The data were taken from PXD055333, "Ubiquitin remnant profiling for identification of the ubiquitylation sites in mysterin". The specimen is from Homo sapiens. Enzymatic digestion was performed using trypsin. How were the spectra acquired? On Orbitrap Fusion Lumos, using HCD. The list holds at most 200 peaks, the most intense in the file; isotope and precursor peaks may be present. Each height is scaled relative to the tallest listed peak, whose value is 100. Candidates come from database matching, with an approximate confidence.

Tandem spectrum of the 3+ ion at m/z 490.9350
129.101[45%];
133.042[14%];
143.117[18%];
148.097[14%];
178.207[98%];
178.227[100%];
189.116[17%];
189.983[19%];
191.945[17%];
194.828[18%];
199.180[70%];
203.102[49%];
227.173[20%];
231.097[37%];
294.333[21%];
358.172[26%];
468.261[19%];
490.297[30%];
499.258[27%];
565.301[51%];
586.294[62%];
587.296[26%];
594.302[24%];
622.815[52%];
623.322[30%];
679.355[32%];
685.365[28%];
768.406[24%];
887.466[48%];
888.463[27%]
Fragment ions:
  499.26 y4
  586.29 y5
  685.37 y6
  887.47 y8
  565.30 y9^2+
  622.82 y10^2+
  679.36 y11^2+
  227.17 b2
  129.10 y1-H2O
  768.41 y7-H2O
  199.18 a2
  203.10 internal TT
  358.17 internal DK[+114.0429]
  587.30 y5 M+1
  623.32 y10^2+ M+1
  888.46 y8 M+1
Suggested sequence: LLDK[+114.0429]TTVSHNTK (99%)
Chemical formula: C62H107N19O22 | Calculated monoisotopic mass: 1469.7838 Da | Precursor error: -0.4 ppm | Bond coverage: 7 of 11 | Protein match: NADH-cytochrome b5 reductase 1 (CYB5R1, Q9UHQ9) | Protein's organism: Homo sapiens | Stretches of unproven order: H9-K12